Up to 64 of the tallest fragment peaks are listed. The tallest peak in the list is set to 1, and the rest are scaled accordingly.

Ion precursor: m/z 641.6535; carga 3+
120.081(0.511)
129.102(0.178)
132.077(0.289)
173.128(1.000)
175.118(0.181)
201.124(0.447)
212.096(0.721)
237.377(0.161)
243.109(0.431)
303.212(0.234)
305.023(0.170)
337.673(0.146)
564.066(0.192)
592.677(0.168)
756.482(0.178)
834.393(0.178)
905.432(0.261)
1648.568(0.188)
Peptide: SLNQFISDIAVSDDDKR 90%
Mods: none; Molecular formula: C81H131N23O31; Calculated mass: 1921.9381 Da; Precursor error: +0.3 ppm; Share of listed intensity explained: 58%; Bond coverage: 5 of 16; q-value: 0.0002; Source protein: Uncharacterized protein YdjN (ydjN, O34353); Position in protein: 225-241
What each peak is: Imm-F at 120.081; a2 at 173.128; y1 at 175.118; b2 at 201.124; int. NQ at 243.109; y2 at 303.212; y7 at 834.393; b8 at 905.432

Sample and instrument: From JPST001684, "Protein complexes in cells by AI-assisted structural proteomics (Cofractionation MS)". Derived from Bacillus subtilis subsp. subtilis str. 168. Recorded for this sample: strain: 168. Digestion of the proteins employed trypsin. Recorded on Q Exactive.